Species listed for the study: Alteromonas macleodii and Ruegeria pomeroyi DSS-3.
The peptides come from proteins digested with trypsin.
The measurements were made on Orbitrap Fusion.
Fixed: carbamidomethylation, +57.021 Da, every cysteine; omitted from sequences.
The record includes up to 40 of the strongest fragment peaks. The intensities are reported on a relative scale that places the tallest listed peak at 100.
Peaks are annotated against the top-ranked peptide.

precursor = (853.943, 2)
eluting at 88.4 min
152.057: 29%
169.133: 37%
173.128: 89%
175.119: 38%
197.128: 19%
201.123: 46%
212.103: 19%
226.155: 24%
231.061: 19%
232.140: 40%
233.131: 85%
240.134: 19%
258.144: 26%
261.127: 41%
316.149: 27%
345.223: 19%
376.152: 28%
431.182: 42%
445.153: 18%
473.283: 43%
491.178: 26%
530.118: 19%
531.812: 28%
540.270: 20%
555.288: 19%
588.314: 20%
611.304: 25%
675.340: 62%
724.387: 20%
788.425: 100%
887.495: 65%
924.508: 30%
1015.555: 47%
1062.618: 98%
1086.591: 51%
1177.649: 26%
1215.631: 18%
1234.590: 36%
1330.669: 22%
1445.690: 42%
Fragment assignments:
  540.270 y(4)
  611.304 y(5)
  724.387 y(6)
  1062.618 y(9)
  531.812 y(9)++
  1177.649 y(10)
  201.123 b(2)
  316.149 b(3)
  431.182 b(4)
  258.144 y(2)-H2O
  173.128 a(2)
  445.153 internal-DDVD
First choice: SLDDVDPKLLATYEK [0.99]
Calculated monoisotopic mass: 1705.8774 Da; Protein: FeS assembly protein SufB (sufB, Q5LRV0); Position in protein: 109-123; Protein's organism: Ruegeria pomeroyi; Measured neutral mass: 1705.871 Da; Stretches of unproven order: S1-L2, P7-L9, T12-K15